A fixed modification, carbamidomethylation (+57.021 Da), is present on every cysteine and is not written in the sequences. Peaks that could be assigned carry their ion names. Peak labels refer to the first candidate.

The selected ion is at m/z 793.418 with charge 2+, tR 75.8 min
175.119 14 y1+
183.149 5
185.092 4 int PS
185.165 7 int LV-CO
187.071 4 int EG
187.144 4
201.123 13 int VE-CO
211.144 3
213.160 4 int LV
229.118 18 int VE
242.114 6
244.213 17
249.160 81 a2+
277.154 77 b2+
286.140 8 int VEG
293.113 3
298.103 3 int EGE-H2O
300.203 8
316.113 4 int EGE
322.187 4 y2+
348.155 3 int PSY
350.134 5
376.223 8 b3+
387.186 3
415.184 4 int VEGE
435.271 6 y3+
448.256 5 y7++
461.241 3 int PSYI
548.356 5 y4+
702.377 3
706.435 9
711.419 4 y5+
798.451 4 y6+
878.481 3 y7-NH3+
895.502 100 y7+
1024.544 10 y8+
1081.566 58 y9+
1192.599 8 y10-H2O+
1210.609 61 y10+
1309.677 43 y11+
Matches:
* YLVEGEPSYILFR, 0.99
PTMs: none; Formula: C76H112N16O21; Intensity explained: 90%; Backbone bonds with an ion: 11 of 12; Protein: Twinfilin (EHI_186770, C4LVP4); Taxon: Entamoeba histolytica; Neutral mass: 1584.821 Da; Order not shown by the fragments: Y1-L2

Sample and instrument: organism=Entamoeba histolytica HM-1:IMSS. Sample details: strain: HM-1:IMSS; material: trophozoites; genotype: empty vector (pEhEx-HA mock); treatment: DSP crosslinking; medium: BIS medium; extract: anti-HA co-immunoprecipitation eluate. Peptides were generated by digestion with trypsin. The mass spectrometer used for acquisition was Orbitrap Fusion Lumos.